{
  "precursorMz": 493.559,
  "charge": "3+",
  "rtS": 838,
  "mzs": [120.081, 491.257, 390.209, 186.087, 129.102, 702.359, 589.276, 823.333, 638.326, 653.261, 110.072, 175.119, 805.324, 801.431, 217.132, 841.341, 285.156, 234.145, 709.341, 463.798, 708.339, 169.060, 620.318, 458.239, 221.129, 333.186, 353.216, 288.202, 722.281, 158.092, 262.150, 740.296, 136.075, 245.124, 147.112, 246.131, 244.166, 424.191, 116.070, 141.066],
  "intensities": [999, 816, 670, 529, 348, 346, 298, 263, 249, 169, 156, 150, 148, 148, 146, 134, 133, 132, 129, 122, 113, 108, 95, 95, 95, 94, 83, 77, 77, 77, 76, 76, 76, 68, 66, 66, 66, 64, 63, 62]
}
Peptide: AGASHGGDSTFTGASR
How sure: near certain
Mods: none | Molecular formula: C59H91N21O24 | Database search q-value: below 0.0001 | Residues whose order the peaks leave open: A1-H5, G6-D8
Fragment annotation: 175.12: y1, 262.15: y2, 333.19: y3, 390.21: y4, 491.26: y5, 246.13: y5++, 638.33: y6, 424.19: b5, 653.26: b8, 740.30: b9, 841.34: b10, 158.09: y1-NH3, 245.12: y2-NH3, 620.32: y6-H2O, 722.28: b9-H2O, 823.33: b10-H2O, 110.07: imm(H), 120.08: imm(F)
Probable second peptide in the scan: ANVIMSHSK (2+), giving 147.11: y1, 186.09: b2, 234.15: y2, 285.16: b3, 589.28: y5, 702.36: y6, 801.43: y7

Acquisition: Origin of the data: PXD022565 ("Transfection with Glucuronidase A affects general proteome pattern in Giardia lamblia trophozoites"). The sample derives from Giardia duodenalis assemblage B. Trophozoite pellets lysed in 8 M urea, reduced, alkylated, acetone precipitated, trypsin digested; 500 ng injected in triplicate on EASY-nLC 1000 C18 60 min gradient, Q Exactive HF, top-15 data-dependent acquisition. The sample: strain: WBC6; material: trophozoites; genotype: wild type (untransfected); medium: modified TYI-S-33. Digested with trypsin. MS/MS on Q Exactive HF, fragmentation by HCD.